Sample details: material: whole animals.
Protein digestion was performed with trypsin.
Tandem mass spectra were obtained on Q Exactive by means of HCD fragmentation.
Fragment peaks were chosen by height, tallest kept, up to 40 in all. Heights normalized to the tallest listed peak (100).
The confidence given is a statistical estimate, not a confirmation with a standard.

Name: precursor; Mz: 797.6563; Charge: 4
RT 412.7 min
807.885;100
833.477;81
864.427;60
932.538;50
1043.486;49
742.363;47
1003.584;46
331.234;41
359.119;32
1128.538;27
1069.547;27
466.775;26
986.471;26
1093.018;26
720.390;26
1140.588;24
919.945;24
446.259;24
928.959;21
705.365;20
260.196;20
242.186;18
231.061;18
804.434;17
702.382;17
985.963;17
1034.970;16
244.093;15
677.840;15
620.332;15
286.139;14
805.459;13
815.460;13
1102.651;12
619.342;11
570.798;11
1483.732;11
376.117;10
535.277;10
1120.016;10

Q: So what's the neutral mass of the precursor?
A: First m/z − 1.00728, then × 4: 3186.596 Da.

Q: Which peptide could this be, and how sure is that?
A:
1. LKVYDTIVAVDDQLMEDVAHQVC[Carbamidomethyl]VDALK - firm, 99%

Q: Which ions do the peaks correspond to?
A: 231.061 internal-DD | 242.186 b2 | 244.093 internal-DQ | 260.196 y2 | 286.139 internal-AVD | 331.234 y3 | 359.119 internal-DDQ | 376.117 internal-MED | 446.259 y4 | 466.775 b8++ | 535.277 y9++ | 570.798 y10++ | 619.342 b5 | 620.332 y11++ | 677.840 y12++ | 702.382 b6-H2O | 705.365 y6 | 720.390 b6 | 742.363 y13++ | 804.434 y7 | 807.885 y14++ | 815.460 b7-H2O | 833.477 b7 | 864.427 y15++ | 919.945 y16-NH3++ | 932.538 b8 | 985.963 y17++ | 986.471 y17++ isotope | 1003.584 b9 | 1034.970 y18-NH3++ | 1043.486 y18++ | 1069.547 y9 | 1093.018 y19++ | 1102.651 b10 | 1120.016 y20-NH3++ | 1128.538 y20++ | 1140.588 y10 | 1483.732 y13

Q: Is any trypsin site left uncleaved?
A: Total missed: 1 (after K2).

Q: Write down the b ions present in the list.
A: b2, b5, b6, b7, b8, b9 and b10.

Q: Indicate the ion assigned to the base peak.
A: m/z 807.885 is assigned as y14++, that is, the last 14 residues (MEDVAHQVCVDALK), charge 2+.